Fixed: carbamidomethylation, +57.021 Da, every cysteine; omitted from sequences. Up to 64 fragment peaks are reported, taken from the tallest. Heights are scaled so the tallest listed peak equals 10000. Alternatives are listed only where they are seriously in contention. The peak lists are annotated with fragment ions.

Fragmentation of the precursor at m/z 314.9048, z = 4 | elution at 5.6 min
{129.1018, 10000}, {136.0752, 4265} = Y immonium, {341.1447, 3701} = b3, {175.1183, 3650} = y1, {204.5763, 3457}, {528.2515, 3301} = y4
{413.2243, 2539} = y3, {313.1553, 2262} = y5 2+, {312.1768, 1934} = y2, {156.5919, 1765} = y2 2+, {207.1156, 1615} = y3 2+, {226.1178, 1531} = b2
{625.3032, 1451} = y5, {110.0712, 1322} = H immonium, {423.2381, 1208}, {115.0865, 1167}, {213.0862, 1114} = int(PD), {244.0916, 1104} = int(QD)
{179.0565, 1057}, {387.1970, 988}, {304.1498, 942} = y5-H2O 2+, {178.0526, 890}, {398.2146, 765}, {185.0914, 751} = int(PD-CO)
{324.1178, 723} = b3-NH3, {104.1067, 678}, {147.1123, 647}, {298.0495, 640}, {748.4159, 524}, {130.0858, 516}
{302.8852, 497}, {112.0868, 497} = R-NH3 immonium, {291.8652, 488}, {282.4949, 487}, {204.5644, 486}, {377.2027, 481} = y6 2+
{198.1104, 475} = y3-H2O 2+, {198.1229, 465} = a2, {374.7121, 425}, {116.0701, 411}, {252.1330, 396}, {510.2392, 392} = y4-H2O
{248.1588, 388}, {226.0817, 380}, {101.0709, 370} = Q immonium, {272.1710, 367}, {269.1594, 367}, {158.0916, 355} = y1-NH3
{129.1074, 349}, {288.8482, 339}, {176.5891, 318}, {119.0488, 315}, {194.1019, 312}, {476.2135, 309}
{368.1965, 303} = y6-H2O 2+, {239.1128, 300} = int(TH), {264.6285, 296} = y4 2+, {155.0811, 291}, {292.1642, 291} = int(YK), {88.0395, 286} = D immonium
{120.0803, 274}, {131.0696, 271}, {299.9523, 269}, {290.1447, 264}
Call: PQDYKPDTHR
Match confidence: almost certain
Modifications: none | Formula: C54H81N17O18 | Precursor mass error: -3.5 ppm | Backbone bonds with an ion: 8 of 9 | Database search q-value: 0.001 | Species: Mus musculus | Residues whose order the peaks leave open: P1-Q2

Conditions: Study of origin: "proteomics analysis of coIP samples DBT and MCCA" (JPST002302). Material from Mus musculus was analysed. Experimental condition: treatment: anti-MCCA antibody pull-down. The proteins were cleaved with trypsin. The instrument was Q Exactive, and the fragmentation method was HCD.